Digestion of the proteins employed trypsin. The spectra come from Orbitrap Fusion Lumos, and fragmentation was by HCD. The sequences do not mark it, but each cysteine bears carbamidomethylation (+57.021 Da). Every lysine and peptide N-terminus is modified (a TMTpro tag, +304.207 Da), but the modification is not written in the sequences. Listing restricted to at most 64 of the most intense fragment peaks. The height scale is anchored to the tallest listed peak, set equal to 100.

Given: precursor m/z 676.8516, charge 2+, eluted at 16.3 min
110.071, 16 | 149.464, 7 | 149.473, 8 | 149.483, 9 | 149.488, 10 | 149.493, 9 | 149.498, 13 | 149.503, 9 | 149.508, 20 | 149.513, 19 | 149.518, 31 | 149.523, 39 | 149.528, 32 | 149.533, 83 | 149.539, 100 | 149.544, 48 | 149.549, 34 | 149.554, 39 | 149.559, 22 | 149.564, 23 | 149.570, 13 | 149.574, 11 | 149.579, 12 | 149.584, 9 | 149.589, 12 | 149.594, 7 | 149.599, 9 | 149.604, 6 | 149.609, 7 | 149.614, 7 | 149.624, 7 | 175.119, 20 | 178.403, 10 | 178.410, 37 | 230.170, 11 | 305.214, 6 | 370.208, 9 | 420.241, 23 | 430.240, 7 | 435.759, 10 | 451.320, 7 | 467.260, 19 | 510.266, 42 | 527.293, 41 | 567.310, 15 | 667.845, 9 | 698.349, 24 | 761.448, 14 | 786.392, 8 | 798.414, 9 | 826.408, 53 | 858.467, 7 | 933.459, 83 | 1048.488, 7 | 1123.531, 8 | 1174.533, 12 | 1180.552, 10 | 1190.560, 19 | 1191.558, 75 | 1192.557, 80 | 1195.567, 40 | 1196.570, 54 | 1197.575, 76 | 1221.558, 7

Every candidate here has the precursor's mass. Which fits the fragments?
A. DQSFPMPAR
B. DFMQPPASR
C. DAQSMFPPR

B, i.e. DFMQPPASR.

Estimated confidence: confident, 99%
Fragment annotation:
- y_1, 175.119
- y_4, 430.240
- y_5, 527.293
- y_7, 786.392
- y_8, 933.459
- b_1, 420.241
- b_2, 567.310
- b_3, 698.349
- b_4, 826.408
- y_5-NH3, 510.266
- a_4, 798.414
- precursor-H2O²⁺, 667.845
- intact tag, 305.214